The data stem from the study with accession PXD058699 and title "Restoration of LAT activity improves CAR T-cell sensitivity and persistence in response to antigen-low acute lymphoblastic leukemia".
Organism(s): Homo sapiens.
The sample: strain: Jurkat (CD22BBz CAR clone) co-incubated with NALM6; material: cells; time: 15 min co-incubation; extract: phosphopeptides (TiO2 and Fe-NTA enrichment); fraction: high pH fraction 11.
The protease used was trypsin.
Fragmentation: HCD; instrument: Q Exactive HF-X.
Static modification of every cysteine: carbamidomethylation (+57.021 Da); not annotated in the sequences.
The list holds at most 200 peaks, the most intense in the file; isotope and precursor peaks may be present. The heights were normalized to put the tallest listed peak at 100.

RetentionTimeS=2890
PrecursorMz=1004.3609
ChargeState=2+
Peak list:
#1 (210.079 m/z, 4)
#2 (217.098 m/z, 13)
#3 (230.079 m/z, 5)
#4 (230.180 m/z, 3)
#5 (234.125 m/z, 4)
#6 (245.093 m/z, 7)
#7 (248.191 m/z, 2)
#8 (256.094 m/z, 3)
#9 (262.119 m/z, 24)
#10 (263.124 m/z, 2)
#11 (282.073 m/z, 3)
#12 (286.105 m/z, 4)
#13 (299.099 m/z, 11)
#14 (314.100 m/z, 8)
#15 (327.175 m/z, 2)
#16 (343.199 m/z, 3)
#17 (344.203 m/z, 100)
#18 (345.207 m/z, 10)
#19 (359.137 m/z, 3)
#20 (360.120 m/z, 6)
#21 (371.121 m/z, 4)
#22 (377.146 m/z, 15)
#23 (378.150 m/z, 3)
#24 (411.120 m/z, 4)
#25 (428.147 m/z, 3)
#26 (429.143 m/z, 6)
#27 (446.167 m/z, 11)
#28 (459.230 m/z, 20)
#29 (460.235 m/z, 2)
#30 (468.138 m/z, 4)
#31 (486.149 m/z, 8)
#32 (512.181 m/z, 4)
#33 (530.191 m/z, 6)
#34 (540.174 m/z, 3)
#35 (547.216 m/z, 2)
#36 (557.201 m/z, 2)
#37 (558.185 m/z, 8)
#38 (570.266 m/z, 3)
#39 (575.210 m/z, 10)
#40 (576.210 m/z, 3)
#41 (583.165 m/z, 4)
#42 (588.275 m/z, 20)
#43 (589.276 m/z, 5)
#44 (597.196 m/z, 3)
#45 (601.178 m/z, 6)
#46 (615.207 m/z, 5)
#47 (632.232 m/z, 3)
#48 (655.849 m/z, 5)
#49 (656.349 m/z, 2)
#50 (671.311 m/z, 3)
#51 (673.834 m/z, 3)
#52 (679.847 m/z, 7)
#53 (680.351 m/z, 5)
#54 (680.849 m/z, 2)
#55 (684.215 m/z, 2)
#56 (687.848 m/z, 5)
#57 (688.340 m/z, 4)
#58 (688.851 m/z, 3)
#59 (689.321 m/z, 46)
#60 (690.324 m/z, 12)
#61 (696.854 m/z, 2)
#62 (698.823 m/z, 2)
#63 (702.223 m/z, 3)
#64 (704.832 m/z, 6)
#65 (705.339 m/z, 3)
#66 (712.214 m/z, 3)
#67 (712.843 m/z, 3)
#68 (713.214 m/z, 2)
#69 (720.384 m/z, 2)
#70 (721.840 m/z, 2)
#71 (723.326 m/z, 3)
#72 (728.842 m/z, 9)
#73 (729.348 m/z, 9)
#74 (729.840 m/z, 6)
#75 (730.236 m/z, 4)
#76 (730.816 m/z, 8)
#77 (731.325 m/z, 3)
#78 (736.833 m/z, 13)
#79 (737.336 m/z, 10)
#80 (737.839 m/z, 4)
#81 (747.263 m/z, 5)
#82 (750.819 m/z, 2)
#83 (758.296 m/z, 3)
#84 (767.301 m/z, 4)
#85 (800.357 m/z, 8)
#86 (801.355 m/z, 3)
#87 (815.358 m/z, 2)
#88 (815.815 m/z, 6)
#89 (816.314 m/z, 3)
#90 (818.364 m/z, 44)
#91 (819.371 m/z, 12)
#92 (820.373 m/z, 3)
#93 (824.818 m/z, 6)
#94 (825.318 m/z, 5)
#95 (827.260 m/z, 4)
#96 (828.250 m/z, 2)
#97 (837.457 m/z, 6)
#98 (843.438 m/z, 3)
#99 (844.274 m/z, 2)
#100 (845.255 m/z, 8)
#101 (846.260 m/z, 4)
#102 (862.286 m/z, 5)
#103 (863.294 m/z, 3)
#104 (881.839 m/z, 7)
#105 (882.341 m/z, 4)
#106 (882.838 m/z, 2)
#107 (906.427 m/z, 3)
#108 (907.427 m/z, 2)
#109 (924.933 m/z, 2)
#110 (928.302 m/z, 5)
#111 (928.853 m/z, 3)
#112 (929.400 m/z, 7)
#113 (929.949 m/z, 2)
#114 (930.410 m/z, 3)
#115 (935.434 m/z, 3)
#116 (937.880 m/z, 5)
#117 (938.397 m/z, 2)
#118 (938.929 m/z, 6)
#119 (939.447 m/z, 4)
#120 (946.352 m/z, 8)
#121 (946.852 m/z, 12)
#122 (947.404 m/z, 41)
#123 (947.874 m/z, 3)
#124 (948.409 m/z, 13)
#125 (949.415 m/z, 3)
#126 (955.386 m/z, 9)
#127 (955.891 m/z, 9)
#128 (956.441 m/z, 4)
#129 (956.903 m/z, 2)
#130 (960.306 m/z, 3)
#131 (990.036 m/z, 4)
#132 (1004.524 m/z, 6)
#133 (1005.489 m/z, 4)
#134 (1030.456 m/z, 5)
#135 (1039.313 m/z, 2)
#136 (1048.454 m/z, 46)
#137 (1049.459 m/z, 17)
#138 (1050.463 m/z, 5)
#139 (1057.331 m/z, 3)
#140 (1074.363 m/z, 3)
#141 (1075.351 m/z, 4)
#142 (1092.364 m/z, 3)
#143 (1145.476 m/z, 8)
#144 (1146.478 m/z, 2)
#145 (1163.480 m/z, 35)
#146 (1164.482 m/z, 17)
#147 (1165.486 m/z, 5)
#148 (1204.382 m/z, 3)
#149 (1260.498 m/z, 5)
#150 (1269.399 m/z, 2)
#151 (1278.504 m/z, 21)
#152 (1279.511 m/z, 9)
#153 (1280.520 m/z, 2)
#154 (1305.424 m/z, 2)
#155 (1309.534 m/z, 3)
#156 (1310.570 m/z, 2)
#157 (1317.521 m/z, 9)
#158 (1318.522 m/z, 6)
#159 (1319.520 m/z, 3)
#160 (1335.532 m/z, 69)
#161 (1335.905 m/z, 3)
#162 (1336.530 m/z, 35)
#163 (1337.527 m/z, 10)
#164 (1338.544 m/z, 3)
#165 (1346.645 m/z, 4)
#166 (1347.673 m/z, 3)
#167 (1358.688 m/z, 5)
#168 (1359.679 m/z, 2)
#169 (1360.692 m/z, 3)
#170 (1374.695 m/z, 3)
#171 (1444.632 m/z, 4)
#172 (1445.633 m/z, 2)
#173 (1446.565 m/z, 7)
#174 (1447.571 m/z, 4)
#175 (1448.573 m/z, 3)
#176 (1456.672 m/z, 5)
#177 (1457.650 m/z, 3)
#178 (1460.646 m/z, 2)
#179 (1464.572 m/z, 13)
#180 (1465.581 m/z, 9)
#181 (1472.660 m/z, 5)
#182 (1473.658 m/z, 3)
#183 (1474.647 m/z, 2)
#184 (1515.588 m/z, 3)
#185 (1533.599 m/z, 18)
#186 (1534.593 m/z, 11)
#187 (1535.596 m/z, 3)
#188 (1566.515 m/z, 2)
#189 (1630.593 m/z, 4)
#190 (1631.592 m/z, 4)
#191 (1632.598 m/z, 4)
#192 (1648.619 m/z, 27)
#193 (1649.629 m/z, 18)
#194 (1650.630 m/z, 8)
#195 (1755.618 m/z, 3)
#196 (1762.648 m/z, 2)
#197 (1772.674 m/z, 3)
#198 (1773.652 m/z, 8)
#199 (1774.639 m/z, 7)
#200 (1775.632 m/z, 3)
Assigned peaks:
mz,ion
230.079,int ND
234.125,a2
245.093,b2-NH3
262.119,b2
263.124,b2 13C
327.175,y2-NH3
344.203,y2
345.207,y2 13C
359.137,b3-H2O
360.120,b3-NH3
377.146,b3
378.150,b3 13C
446.167,b4-H3PO4
459.230,y3
460.235,y3 13C
570.266,y4-H2O
575.210,b5-H3PO4
576.210,b5-H3PO4 13C
588.275,y4
589.276,y4 13C
632.232,b6-H3PO4
671.311,y5-H2O
689.321,y5
690.324,y5 13C
747.263,b7-H3PO4
767.301,y13-H3PO4(2+)
800.357,y6-H2O
801.355,y6-H2O 13C
818.364,y6
819.371,y6 13C
820.373,y6 13C2
824.818,y14-H3PO4(2+)
825.318,y14-H3PO4(2+) 13C
862.286,b8-H3PO4
863.294,b8-H3PO4 13C
881.839,y15-H3PO4(2+)
882.341,y15-H3PO4(2+) 13C
882.838,y15-H3PO4(2+) 13C2
929.400,y7-H2O
930.410,y7-H2O 13C
947.404,y7
948.409,y7 13C
949.415,y7 13C2
1048.454,y8
1049.459,y8 13C
1050.463,y8 13C2
1145.476,y9-H2O
1146.478,y9-H2O 13C
1163.480,y9
1164.482,y9 13C
1165.486,y9 13C2
1260.498,y10-H2O
1278.504,y10
1279.511,y10 13C
1280.520,y10 13C2
1317.521,y11-H2O
1318.522,y11-H2O 13C
1319.520,y11-H2O 13C2
1335.532,y11
1336.530,y11 13C
1337.527,y11 13C2
1446.565,y12-H2O
1447.571,y12-H2O 13C
1448.573,y12-H2O 13C2
1464.572,y12
1465.581,y12 13C
1533.599,y13-H3PO4
1534.593,y13-H3PO4 13C
1535.596,y13-H3PO4 13C2
1648.619,y14-H3PO4
1649.629,y14-H3PO4 13C
1650.630,y14-H3PO4 13C2
Putative peptide: FNDS[Phospho]EGDDTEETEDYR[Label:13C(6)] 99%
PTMs: phosphorylation on S4 and a heavy SILAC label on R16 | Molecular formula: C71[13C]6H109N20O41P | Monoisotopic mass: 2006.6998 Da | Precursor error: +3.7 ppm | Backbone bonds with an ion: 13 of 15 | From protein: Bcl-2-associated transcription factor 1 (BCLAF1, Q9NYF8) | Protein positions: 394-409 | Species: Homo sapiens | Neutral mass: 2006.707 Da